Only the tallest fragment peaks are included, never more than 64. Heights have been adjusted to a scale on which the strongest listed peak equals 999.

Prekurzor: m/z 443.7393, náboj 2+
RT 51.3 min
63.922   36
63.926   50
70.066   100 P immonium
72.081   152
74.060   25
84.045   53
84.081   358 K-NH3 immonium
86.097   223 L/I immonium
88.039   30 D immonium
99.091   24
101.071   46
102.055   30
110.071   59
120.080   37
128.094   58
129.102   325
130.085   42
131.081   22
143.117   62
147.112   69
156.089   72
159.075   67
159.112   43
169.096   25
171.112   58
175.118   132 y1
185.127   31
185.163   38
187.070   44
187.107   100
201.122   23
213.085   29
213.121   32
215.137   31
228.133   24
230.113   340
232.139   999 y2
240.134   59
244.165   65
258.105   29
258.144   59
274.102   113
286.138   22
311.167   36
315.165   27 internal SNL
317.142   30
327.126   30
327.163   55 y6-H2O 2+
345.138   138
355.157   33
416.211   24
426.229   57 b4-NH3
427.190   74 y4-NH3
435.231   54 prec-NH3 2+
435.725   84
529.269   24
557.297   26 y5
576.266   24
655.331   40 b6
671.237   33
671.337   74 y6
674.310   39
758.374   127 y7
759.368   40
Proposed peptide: KSNLPDGR
Reliability: 99%
PTMs: none | Error: -3.1 ppm | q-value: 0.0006 | Neutral mass: 885.464 Da

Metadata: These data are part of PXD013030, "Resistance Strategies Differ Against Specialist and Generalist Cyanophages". Proteolytic enzyme: trypsin. These are HCD spectra acquired on Q Exactive.